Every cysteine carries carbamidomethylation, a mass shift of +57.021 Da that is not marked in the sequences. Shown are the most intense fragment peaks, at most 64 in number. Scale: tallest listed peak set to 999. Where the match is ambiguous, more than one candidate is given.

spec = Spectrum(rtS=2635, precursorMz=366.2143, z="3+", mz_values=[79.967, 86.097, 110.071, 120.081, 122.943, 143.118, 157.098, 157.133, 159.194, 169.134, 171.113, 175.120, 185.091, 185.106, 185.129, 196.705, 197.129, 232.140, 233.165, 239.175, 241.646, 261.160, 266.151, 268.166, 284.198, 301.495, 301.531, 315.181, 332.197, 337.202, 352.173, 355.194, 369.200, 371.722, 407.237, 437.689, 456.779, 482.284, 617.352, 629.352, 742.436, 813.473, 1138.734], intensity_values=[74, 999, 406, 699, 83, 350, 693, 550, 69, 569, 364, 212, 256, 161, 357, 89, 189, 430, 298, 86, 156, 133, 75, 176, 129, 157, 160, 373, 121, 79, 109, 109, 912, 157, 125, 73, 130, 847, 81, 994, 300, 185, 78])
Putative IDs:
#1 SPVALFLHGR, near certain, 99%
Molecular formula: C51H81N15O12 | Monoisotopic mass: 1095.6189 Da | Intensity explained: 92% | Bond coverage: 9 of 9 | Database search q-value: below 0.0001 | Observed mass: 1095.621 Da | Stretches of unproven order: none
Assignments: 175.120: y1, 232.140: y2, 369.200: y3, 185.106: y3++, 482.284: y4, 241.646: y4++, 629.352: y5, 315.181: y5++, 742.436: y6, 371.722: y6++, 813.473: y7, 407.237: y7++, 456.779: y8++, 337.202: y9+++, 185.091: b2, 355.194: b4, 352.173: y3-NH3, 266.151: b3-H2O, 157.098: a2, 143.118: internal-VA-CO, 157.133: internal-AL-CO, 169.134: internal-PV-CO, 171.113: internal-VA, 185.129: internal-AL, 197.129: internal-PV, 233.165: internal-LF-CO, 261.160: internal-LF, 268.166: internal-PVA, 284.198: internal-VAL, 332.197: internal-ALF, 86.097: immonium L/I, 110.071: immonium H, 120.081: immonium F

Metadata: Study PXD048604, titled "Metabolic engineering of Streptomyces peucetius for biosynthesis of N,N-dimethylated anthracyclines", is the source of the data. organism=Streptomyces peucetius subsp. caesius. Digested with trypsin. Mass spectrometer: Q Exactive HF. Fragmentation method: HCD.